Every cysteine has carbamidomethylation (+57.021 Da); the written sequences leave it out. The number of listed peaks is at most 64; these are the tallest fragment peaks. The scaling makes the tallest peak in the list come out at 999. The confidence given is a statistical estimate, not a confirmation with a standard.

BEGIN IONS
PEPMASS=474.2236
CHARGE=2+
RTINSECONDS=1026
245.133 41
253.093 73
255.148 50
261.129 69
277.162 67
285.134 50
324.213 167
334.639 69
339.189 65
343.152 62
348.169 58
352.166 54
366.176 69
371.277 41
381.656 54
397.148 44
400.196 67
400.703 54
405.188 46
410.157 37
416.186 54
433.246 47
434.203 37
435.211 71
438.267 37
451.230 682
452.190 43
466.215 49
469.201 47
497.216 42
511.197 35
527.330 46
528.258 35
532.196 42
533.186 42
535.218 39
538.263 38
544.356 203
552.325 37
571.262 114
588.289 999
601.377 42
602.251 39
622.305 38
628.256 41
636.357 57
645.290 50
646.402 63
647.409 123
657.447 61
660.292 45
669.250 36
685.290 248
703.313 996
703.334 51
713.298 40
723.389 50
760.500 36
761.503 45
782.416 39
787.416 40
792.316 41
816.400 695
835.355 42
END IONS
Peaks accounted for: 245.133 b2; 253.093 int(DH); 285.134 int(HF); 343.152 y5-18^2+; 352.166 y5^2+; 366.176 int(LDH); 400.196 y6-17^2+; 434.203 y3-17; 451.230 y3; 497.216 b4; 571.262 y4-17; 588.289 y4; 703.313 y5; 816.400 y6
Best hit: MLDHFER, 98%
Modifications: none
Formula: C41H62N12O12S
Calculated monoisotopic mass: 946.4331 Da
Precursor mass error: -0.5 ppm
Intensity explained: 58%
Bond coverage: 4 of 6
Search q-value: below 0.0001
Source protein: DEAD-box ATP-dependent RNA helicase RhpA (BruAb1_0947, Q57DH3)
Position in protein: 134-140
Species: Brucella abortus
Precursor neutral mass: 946.433 Da
Residues whose order the peaks leave open: F5-R7

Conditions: Material from Brucella abortus was analysed. Sample details: material: cell lysate; extract: Strep-tag affinity pull-down of MpcA (MagStrep XT beads). enzyme=trypsin. MS/MS acquired on timsTOF Pro.